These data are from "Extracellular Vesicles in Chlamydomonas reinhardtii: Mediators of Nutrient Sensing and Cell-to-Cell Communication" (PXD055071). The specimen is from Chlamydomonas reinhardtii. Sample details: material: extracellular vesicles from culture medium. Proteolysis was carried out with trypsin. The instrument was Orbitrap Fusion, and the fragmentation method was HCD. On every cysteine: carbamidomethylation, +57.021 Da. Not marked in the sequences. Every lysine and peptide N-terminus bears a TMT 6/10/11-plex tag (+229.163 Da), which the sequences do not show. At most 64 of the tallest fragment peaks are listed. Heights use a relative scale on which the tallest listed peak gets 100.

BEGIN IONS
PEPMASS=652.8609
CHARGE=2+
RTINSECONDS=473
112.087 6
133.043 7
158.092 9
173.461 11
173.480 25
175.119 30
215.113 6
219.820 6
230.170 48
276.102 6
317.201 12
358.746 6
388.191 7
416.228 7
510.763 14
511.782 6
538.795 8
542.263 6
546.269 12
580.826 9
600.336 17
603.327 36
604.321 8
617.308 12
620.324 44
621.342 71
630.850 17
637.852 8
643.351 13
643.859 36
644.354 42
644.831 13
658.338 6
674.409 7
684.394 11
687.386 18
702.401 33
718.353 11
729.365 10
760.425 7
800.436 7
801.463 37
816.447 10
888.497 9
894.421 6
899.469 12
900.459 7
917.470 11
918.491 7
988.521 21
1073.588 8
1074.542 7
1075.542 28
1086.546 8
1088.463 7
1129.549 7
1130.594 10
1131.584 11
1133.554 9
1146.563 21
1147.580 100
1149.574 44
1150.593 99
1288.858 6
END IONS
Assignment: SATNVVSGQGR
Probability correct: 99%
Mods: only the fixed ones
Explained intensity: 34%
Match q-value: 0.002
Order not shown by the fragments: G8-Q9
Interpreted peaks: [(112.087, "imm R-NH3"), (158.092, "y1-NH3"), (175.119, "y1"), (215.113, "y2-NH3"), (230.170, "tag ion"), (317.201, "b1"), (603.327, "b4"), (643.859, "p-H2O(2+)"), (644.354, "p-NH3(2+)"), (684.394, "b5-H2O"), (702.401, "b5"), (801.463, "b6"), (816.447, "y8"), (888.497, "b7"), (899.469, "y9-H2O"), (900.459, "y9-NH3"), (917.470, "y9"), (988.521, "y10"), (1073.588, "b9"), (1130.594, "b10")]